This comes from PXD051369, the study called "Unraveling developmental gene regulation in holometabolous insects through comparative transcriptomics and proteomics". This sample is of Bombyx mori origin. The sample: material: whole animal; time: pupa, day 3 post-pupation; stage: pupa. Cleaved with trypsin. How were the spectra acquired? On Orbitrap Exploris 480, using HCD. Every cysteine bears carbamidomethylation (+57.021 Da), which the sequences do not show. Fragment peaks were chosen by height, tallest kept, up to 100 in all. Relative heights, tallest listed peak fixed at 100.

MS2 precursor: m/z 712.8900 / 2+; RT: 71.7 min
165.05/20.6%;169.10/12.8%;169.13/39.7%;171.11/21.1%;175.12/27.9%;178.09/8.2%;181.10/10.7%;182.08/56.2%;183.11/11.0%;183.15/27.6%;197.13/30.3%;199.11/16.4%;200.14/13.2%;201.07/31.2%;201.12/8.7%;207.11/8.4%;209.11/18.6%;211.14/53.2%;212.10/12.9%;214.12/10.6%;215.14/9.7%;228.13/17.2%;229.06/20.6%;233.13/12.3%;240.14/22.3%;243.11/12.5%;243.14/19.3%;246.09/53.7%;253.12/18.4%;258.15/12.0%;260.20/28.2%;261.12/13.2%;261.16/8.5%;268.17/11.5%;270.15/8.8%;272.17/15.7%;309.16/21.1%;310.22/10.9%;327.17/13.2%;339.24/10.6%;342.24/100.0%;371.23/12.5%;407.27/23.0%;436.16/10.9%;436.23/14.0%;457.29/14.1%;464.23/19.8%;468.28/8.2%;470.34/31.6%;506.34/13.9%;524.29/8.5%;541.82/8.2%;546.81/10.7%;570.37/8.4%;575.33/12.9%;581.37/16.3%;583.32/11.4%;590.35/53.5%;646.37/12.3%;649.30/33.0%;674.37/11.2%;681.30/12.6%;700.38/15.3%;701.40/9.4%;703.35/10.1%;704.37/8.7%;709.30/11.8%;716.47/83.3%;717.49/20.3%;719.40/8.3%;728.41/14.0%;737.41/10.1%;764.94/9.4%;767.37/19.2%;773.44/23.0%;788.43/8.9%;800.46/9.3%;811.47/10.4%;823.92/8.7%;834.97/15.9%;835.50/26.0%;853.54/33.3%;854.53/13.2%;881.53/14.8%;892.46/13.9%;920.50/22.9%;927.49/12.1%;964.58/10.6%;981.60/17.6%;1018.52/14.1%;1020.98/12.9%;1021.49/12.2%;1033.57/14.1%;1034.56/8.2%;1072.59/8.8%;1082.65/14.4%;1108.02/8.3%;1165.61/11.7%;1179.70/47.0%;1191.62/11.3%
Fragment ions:
b2-NH3 229.06
b2 246.09
y2 260.20
internal PTQ-H2O 309.16
internal PIV 310.22
internal PTQ 327.17
y3 407.27
internal PIVF 457.29
internal PTQH 464.23
y4 506.34
y9++ 541.82
internal PIVFL 570.37
y10++ 590.35
p-NH3++ 704.37
b6 709.30
y6 716.47
y7 853.54
y8-NH3 964.58
y8 981.60
b9 1018.52
y9 1082.65
b10 1165.61
y10 1179.70
Peptide: MNPTQHPIVFLK
Conf.: confident, 99%
PTMs: none
Intensity explained: 29%
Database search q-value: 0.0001
Observed mass: 1423.765 Da